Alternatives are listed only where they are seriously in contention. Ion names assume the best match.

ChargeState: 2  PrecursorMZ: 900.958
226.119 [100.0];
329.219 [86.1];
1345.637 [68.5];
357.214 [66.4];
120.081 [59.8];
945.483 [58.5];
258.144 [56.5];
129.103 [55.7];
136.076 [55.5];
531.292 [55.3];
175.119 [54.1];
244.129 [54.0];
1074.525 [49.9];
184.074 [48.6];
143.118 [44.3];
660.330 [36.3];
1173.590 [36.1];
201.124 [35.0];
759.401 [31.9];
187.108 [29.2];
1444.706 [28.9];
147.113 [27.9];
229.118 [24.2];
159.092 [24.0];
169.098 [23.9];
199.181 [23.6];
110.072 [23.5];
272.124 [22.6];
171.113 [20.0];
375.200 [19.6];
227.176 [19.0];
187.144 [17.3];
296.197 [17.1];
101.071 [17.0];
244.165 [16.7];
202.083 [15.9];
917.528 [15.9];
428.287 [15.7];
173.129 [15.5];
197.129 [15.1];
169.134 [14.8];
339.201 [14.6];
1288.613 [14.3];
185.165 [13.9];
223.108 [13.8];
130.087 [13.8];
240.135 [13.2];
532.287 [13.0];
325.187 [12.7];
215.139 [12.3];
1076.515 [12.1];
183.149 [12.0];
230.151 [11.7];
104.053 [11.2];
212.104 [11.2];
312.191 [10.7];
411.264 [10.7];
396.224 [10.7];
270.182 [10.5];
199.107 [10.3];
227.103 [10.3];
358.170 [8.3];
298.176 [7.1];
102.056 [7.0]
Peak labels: 102.056 [imm E], 143.118 [internal GL-CO], 159.092 [imm W], 169.098 [b2-H2O], 171.113 [internal GL], 175.119 [y1], 187.108 [b2], 201.124 [internal VE-CO], 226.119 [b3-H2O], 229.118 [internal VE], 240.135 [internal SGL-H2O], 244.129 [b3], 258.144 [internal SGL], 270.182 [internal GLV], 272.124 [internal VGD], 329.219 [a4], 339.201 [b4-H2O], 357.214 [b4], 358.170 [y3-NH3], 375.200 [y3], 531.292 [y5], 660.330 [y6], 759.401 [y7], 945.483 [y8], 1074.525 [y9], 1173.590 [y10], 1288.613 [y11], 1345.637 [y12], 1444.706 [y13]
Peptide matches:
1. VSGLVGDVEWVEGVAER (confident, 99%)
Modifications: none
Cleavages seen: 13 of 16
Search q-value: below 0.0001
Taxon: Neurospora crassa
Neutral mass: 1799.901 Da

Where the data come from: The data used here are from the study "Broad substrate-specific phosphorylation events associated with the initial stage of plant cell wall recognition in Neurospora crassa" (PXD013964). Derived from Neurospora crassa. Proteins were cut into peptides with trypsin. Mass spectrometer: Q Exactive.